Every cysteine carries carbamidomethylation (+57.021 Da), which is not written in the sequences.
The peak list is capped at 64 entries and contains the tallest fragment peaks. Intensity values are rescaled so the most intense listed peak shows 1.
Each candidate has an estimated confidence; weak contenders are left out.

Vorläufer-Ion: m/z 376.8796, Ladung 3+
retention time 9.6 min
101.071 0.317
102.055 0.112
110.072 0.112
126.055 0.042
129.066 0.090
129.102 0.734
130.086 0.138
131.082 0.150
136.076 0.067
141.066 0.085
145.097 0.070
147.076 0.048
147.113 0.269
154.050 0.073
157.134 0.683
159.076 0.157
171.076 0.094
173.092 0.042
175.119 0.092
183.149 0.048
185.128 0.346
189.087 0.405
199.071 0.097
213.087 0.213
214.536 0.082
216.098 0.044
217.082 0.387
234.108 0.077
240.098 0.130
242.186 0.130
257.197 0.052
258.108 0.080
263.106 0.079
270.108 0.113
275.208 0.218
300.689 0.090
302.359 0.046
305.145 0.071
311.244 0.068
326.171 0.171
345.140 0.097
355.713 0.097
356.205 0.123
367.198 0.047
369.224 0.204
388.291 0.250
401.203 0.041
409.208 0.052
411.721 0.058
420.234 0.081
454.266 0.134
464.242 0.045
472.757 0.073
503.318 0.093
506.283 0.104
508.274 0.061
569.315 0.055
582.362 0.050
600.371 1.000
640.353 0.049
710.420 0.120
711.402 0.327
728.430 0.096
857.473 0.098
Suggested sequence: LASEQPDIKK
ID confidence: 99%
Alternatives: none
Theoretical neutral mass: 1127.6186 Da; Intensity explained: 80%; Order not fixed by the main ion series: none
Fragment annotation:
101.071 0.317 "imm Q"
102.055 0.112 "imm E"
110.072 0.112 "n/a"
126.055 0.042 "n/a"
129.066 0.090 "n/a"
129.102 0.734 "y1-H2O+"
130.086 0.138 "y1-NH3+"
131.082 0.150 "internal AS-CO"
136.076 0.067 "n/a"
141.066 0.085 "internal AS-H2O"
145.097 0.070 "n/a"
147.076 0.048 "n/a"
147.113 0.269 "y1+"
154.050 0.073 "n/a"
157.134 0.683 "a2+"
159.076 0.157 "internal AS"
171.076 0.094 "n/a"
173.092 0.042 "n/a"
175.119 0.092 "n/a"
183.149 0.048 "n/a"
185.128 0.346 "b2+"
189.087 0.405 "internal SE-CO"
199.071 0.097 "internal SE-H2O"
213.087 0.213 "internal PD"
214.536 0.082 "n/a"
216.098 0.044 "n/a"
217.082 0.387 "internal SE"
234.108 0.077 "n/a"
240.098 0.130 "internal EQ-H2O"
242.186 0.130 "internal IK"
257.197 0.052 "y2-H2O+"
258.108 0.080 "internal EQ"
263.106 0.079 "n/a"
270.108 0.113 "n/a"
275.208 0.218 "y2+"
300.689 0.090 "y5++"
302.359 0.046 "n/a"
305.145 0.071 "n/a"
311.244 0.068 "n/a"
326.171 0.171 "internal PDI"
345.140 0.097 "internal SEQ"
355.713 0.097 "y6-H2O++"
356.205 0.123 "y6-NH3++"
367.198 0.047 "n/a"
369.224 0.204 "n/a"
388.291 0.250 "y3+"
401.203 0.041 "b4+"
409.208 0.052 "n/a"
411.721 0.058 "n/a"
420.234 0.081 "y7-H2O++"
454.266 0.134 "internal PDIK"
464.242 0.045 "y8-NH3++"
472.757 0.073 "y8++"
503.318 0.093 "y4+"
506.283 0.104 "n/a"
508.274 0.061 "y9++"
569.315 0.055 "n/a"
582.362 0.050 "y5-H2O+"
600.371 1.000 "y5+"
640.353 0.049 "n/a"
710.420 0.120 "y6-H2O+"
711.402 0.327 "y6-NH3+"
728.430 0.096 "y6+"
857.473 0.098 "y7+"

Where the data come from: The analysed material came from Legionella pneumophila. The peptides result from digestion with trypsin. The measurements used Q Exactive as the mass spectrometer and HCD for fragmentation.